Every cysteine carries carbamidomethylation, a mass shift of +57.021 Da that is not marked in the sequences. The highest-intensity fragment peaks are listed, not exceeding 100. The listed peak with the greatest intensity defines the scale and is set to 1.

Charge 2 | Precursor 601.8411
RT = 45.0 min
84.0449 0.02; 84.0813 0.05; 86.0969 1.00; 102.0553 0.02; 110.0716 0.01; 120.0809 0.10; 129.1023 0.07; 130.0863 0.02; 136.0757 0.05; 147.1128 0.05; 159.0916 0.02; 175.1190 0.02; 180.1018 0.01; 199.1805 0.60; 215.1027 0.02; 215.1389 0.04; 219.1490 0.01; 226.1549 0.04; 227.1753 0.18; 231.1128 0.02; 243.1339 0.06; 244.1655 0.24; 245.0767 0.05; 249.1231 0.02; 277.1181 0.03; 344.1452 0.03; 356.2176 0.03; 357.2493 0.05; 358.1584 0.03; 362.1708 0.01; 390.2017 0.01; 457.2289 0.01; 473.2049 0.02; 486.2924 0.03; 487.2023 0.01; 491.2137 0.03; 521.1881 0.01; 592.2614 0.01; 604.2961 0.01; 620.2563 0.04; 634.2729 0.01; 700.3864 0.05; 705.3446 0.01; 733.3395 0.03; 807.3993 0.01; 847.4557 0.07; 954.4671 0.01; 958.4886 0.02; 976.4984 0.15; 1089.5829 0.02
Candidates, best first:
- IIEFVDELPK [confident, 99%]
Molecular formula: C57H91N11O17
Theoretical neutral mass: 1201.6594 Da
Share of listed intensity explained: 91%
Backbone bonds with an ion: 8 of 9
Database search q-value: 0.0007
Protein match: AMP-dependent synthetase and ligase (Cthe_0551, A3DCV8)
Position in protein: 526-535
Precursor neutral mass: 1201.668 Da
Residues the ladder does not order: V5-D6
Fragment annotation: {"84.0449": "imm E-H2O", "84.0813": "imm K-NH3", "86.0969": "imm L/I", "102.0553": "imm E", "120.0809": "imm F", "129.1023": "y1-H2O", "130.0863": "y1-NH3", "147.1128": "y1", "199.1805": "a2", "215.1027": "int VD", "215.1389": "int IE-CO", "226.1549": "y2-H2O", "227.1753": "b2", "243.1339": "int IE", "244.1655": "y2", "245.0767": "int DE", "249.1231": "int EF-CO", "277.1181": "int EF", "344.1452": "int VDE", "356.2176": "b3", "357.2493": "y3", "358.1584": "int DEL", "362.1708": "int FVD", "390.2017": "int IEF", "457.2289": "int VDEL", "486.2924": "y4", "491.2137": "int EFVD", "700.3864": "y6", "847.4557": "y7", "958.4886": "y8-H2O", "976.4984": "y8", "1089.5829": "y9"}

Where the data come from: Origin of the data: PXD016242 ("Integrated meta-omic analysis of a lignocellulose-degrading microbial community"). A cellulose-degrading, methane-producing microbial consortium (SEM1b) enriched from a biogas reactor was grown on spruce cellulose and sampled over its life cycle at eight time points in triplicate flasks. Metaproteomics, with metatranscriptomics and metabolomics, was used to estimate absolute protein and RNA levels and protein-to-RNA ratios per population over time. Experimental condition: organism: SEM1b microbial consortium (Ruminiclostridium thermocellum, Coprothermobacter proteolyticus, Methanothermobacter thermautotrophicus and others); material: cells from culture; medium: spruce cellulose medium; time: 23 h. Protein digestion was performed with trypsin. The mass spectrometer used was Q Exactive, with HCD as the fragmentation method.